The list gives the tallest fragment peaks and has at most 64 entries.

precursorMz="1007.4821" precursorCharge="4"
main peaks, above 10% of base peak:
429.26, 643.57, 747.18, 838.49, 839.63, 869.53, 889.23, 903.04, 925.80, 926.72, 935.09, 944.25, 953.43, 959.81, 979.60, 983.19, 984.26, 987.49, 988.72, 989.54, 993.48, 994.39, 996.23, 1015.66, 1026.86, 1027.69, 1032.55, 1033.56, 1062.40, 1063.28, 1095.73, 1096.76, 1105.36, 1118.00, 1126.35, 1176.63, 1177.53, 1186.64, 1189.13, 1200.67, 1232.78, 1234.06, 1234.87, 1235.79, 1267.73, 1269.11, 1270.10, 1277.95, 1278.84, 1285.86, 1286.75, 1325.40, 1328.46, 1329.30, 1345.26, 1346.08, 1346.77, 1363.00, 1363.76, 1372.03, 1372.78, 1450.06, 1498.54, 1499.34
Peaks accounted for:
1095.73 → y9
1232.78 → y10 +H
1346.08 → y11 +I
747.18 → y12 2+ +F
925.80 → y15 2+ +IED
983.19 → y16 2+ +D
1026.86 → y17 2+ +S
1062.40 → y18 2+ +A
1126.35 → y19 2+ +Q
1176.63 → y20 2+ +T
1234.06 → y21 2+ +D
1277.95 → y22 2+ +S
1328.46 → y23 2+ +T
1372.03 → y24 2+ +S
1450.06 → y26 2+ +GV
1498.54 → y27 2+ +P
1200.67 → y34 3+
429.26 → b3 +YHQ
1032.55 → b10
1186.64 → b12 +PG
1285.86 → b13 +V
643.57 → b13 2+
838.49 → b17 2+
889.23 → b18 2+ +T
988.72 → b20 2+ +QA
1363.00 → y24-H2O 2+
1267.73 → b13-H2O
944.25 → b19-H2O 2+
979.60 → b20-H2O 2+
1033.56 → b10 isotope
1096.76 → y9 isotope
1286.75 → b13 isotope
Proposed peptide: YHQPSSTSGSPGVSTSDTQASDIEDFIHPSPFLLFFK
Certainty: firm
Modified residues: none | Calculated mass: 4025.8959 Da | Explained intensity: 57% | Cleavages seen: 18 of 36 | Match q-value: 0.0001 | Source protein: Uncharacterized protein (Tb07.27E10.570, Q57ZG1) | Position in protein: 445-481 | Measured neutral mass: 4025.899 Da

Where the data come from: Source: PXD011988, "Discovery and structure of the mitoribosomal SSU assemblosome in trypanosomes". Source species: Trypanosoma brucei brucei TREU927. Sample conditions: strain: TREU927; material: affinity-purified mitoribosomal small subunit assembly intermediate. For digestion, trypsin was used. Which instrument? LTQ Orbitrap Elite. Fragment tolerance: 0.5 m/z.